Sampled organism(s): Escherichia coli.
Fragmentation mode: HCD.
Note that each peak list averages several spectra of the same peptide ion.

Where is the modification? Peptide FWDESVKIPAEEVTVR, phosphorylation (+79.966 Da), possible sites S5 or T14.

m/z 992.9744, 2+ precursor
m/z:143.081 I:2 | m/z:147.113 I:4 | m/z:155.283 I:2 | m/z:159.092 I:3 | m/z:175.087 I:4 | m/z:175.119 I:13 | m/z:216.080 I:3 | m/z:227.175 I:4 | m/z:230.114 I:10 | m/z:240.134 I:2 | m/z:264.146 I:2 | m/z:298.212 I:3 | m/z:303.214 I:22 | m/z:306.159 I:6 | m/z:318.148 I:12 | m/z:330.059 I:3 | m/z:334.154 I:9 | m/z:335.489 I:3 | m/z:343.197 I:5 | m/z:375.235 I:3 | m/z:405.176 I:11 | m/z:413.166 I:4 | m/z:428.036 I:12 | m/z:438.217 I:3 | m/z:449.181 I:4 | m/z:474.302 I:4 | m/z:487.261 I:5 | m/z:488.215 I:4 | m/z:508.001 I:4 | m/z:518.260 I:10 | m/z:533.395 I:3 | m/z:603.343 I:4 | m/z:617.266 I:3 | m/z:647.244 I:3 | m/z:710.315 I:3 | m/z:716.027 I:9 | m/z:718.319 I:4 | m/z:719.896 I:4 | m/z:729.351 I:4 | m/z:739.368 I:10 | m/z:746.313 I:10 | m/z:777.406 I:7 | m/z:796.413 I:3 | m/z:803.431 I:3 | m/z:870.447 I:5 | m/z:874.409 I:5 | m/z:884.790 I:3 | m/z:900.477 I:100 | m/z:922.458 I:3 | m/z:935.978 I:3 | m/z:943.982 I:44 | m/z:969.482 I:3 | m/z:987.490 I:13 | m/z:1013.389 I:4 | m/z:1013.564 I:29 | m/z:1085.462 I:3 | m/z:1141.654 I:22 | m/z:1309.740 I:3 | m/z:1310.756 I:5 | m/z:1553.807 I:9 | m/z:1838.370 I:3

It sits on S5: FWDES[Phospho]VKIPAEEVTVR. The fragment evidence, y(8) at 900.477, y(9) at 1013.564 and y(10) at 1141.654, agrees with S5 but not with T14.

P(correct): 0.99
Fragment assignments: Imm-W 159.092, y(1) 175.119, a(2) 306.159, b(2) 334.154, y(3) 375.235, b(3) 449.181, y(4) 474.302, y(5) 603.343, b(5)-H3PO4 647.244, y(13)-H3PO4++ 719.896, b(6)-H3PO4 746.313, y(14)-H3PO4++ 777.406, y(7) 803.431, y(15)-H3PO4++ 870.447, b(7)-H3PO4 874.409, y(8) 900.477, precursor-H3PO4++ 943.982, b(8)-H3PO4 987.490, y(9) 1013.564, b(8) 1085.462, y(10) 1141.654, y(12)-H3PO4 1309.740, y(14)-H3PO4 1553.807